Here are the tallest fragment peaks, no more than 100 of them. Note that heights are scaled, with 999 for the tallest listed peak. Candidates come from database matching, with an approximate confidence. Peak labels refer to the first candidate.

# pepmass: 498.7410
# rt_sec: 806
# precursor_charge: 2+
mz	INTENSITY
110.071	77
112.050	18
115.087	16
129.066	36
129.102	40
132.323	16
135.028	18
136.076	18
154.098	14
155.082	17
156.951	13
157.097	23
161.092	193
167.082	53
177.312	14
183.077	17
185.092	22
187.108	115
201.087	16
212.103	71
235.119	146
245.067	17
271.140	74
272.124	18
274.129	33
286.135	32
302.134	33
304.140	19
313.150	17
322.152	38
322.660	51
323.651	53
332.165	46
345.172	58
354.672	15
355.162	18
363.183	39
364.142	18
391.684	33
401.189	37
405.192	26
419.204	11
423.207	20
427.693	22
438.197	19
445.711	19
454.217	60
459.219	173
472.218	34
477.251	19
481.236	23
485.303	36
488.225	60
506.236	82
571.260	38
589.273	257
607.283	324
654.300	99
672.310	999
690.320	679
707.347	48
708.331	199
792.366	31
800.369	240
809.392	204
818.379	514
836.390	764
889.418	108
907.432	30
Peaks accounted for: 161.092 = y2 | 235.119 = b2 | 322.152 = b3 | 419.204 = b4 | 506.236 = b5 | 607.283 = b6 | 708.331 = b7 | 354.672 = b7++ | 836.390 = b8 | 907.432 = b9 | 454.217 = b9++ | 271.140 = y3-H2O | 272.124 = y3-NH3 | 401.189 = b4-H2O | 488.225 = b5-H2O | 589.273 = b6-H2O | 690.320 = b7-H2O | 818.379 = b8-H2O | 889.418 = b9-H2O | 157.097 = internal-PS-CO | 167.082 = internal-PS-H2O | 185.092 = internal-PS | 110.071 = imm. H
Likeliest peptide: HPSPSTTQAA
Chance of being right: 0.99
Calculated monoisotopic mass: 995.4672 Da
Error: +0.2 ppm
Matched intensity: 56%
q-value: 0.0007
From protein: Centrosome-associated protein CEP250 (CEP250, Q9BV73)
Protein positions: 2431-2440
Taxon: Homo sapiens
Residues whose order the peaks leave open: H1-P2

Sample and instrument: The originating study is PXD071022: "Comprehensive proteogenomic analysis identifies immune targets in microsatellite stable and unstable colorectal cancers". The analysed material came from Homo sapiens. Experimental condition: material: primary tumor tissue (colon); clinical group: colorectal adenocarcinoma; extract: HLA class I peptides (W6/32 immunoprecipitation). The peptides were analyzed without enzymatic digestion. The peptides were measured on Orbitrap Ascend.